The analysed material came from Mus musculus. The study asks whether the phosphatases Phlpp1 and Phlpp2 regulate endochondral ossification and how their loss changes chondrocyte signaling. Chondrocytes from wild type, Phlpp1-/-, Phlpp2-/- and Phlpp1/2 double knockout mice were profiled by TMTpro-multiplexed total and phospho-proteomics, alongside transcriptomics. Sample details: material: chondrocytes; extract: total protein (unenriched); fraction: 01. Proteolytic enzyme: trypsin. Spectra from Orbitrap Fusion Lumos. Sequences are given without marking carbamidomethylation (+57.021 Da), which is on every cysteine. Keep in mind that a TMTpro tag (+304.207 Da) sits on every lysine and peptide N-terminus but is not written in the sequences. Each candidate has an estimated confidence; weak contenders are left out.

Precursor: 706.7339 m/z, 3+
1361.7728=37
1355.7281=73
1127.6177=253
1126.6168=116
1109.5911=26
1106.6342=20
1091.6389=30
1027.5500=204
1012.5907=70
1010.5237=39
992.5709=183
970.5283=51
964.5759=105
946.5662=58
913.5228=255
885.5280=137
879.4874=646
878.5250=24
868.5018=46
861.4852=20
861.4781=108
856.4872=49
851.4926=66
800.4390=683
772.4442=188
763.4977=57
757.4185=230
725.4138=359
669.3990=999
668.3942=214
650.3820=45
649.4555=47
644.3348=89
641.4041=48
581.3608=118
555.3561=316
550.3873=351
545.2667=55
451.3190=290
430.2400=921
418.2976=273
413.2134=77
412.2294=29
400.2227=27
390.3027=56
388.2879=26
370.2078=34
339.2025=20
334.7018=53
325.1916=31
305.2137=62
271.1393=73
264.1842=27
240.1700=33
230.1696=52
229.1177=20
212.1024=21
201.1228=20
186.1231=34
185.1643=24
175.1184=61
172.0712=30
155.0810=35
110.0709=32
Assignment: LYSGPGIVGNVLVDPSAR
ID confidence: 0.99
PTMs: only the fixed ones
Monoisotopic mass: 2117.1805 Da
Precursor mass error: -0.3 ppm
Explained intensity: 51%
Cleavages seen: 14 of 17
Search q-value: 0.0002
Source protein: Mannose-1-phosphate guanylyltransferase catalytic subunit beta (Gmppb, Q8BTZ7)
Position in protein: 244-261
Protein's organism: Mus musculus
Observed mass: 2117.180 Da
Residues whose order the peaks leave open: P5-G6, P15-A17
Peak labels: int GP = 155.0810, int GN = 172.0712, y1 = 175.1184, int GPG = 212.1024, int VGN = 271.1393, whole tag = 305.2137, y7-H2O²⁺ = 370.2078, a1 = 390.3027, y4-H2O = 412.2294, y4-NH3 = 413.2134, b1 = 418.2976, y4 = 430.2400, y5 = 545.2667, b2 = 581.3608, y6 = 644.3348, b3-H2O = 650.3820, b3 = 668.3942, b4 = 725.4138, y7 = 757.4185, a6 = 851.4926, y8 = 856.4872, b6-H2O = 861.4781, b6 = 879.4874, a7 = 964.5759, y9 = 970.5283, b7 = 992.5709, y10-NH3 = 1010.5237, y10 = 1027.5500, b8 = 1091.6389, y11-NH3 = 1109.5911, y11 = 1126.6168, b11 = 1361.7728
Further peaks fit a co-eluting peptide: LHNMIVDLDNVVK, 3+, precursor 706.75. Ions: y1 = 451.3190, y2 = 550.3873, b2 = 555.3561, y3 = 649.4555, b3 = 669.3990, y4 = 763.4977, b4 = 800.4390, y5 = 878.5250, b5 = 913.5228, b6 = 1012.5907, y7 = 1106.6342, b7 = 1127.6177, b9 = 1355.7281